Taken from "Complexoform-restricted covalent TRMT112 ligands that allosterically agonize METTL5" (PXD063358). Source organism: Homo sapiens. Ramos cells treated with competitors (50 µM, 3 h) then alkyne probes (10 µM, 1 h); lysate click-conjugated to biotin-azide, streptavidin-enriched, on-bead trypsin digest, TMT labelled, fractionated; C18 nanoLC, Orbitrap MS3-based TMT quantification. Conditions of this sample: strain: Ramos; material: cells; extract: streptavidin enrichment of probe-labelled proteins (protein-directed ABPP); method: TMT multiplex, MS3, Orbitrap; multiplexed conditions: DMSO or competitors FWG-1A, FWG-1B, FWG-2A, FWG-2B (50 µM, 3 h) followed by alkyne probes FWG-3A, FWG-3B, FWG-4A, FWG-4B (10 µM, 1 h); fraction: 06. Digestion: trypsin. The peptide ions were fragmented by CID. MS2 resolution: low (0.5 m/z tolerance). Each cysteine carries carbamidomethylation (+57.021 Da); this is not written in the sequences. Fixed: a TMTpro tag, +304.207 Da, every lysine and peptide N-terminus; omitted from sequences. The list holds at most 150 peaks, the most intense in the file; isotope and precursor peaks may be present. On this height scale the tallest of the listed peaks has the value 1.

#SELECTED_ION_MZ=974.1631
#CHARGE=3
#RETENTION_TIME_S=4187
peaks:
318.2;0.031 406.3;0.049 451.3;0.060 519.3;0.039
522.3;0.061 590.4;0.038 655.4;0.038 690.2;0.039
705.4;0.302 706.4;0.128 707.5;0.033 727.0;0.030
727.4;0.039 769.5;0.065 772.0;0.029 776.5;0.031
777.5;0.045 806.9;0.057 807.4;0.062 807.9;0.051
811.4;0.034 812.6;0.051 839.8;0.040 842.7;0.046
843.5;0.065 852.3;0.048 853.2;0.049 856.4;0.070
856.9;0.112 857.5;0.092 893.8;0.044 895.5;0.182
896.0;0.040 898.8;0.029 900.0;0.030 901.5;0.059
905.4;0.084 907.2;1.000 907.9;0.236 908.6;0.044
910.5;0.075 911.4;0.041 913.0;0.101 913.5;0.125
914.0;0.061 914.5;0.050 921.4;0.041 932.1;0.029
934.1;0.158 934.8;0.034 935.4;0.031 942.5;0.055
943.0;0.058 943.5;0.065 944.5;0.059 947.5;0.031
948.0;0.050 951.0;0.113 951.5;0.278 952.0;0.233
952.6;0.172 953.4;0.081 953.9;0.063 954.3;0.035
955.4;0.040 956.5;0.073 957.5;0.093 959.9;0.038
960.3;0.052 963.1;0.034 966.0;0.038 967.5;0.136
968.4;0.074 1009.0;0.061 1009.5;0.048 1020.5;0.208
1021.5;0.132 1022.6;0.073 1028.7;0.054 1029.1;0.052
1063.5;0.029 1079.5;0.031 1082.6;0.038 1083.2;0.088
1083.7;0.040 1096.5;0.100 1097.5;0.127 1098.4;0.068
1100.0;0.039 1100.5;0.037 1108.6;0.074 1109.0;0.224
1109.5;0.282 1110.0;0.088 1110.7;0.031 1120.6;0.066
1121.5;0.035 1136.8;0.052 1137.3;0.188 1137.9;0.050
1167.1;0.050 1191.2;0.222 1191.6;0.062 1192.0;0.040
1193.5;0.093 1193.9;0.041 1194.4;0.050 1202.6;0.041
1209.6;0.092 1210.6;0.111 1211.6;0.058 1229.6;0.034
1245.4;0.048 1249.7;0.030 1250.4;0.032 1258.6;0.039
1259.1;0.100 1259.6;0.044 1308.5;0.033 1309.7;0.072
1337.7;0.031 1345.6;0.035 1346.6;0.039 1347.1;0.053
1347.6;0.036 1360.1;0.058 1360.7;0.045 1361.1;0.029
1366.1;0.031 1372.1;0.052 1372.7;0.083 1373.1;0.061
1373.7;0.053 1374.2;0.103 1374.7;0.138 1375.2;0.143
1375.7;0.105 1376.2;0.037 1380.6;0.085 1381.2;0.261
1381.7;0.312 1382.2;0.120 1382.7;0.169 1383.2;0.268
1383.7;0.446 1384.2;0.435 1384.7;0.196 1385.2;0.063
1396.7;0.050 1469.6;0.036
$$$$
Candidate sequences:
1) TLADAEDKCVIEGNNCTFVR, 90%
Elemental formula: C111[13C]14H204N30[15N]4O41S2; Error: -1.4 ppm; Intensity explained: 18%; Bond coverage: 13 of 19; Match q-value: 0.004; Protein match: Poly(A) RNA polymerase, mitochondrial (MTPAP, Q9NVV4); Protein positions: 404-423; Precursor neutral mass: 2919.467 Da; Order not shown by the fragments: K8-V10, N14-C16, T17-V19
Peak labels: 406.3: b1; 519.3: b2; 522.3: y4; 590.4: b3; 705.4: b4; 706.4: b4 13C; 776.5: b5; 856.9: b10^2+; 905.4: b6; 910.5: y7; 911.4: y7 13C; 913.0: b11^2+; 951.0: y13^2+; 967.5: y8; 968.4: y8 13C; 1020.5: b7; 1021.5: b7 13C; 1096.5: y9; 1109.0: y16^2+; 1191.2: b16-18^2+; 1209.6: y10; 1374.2: b19^2+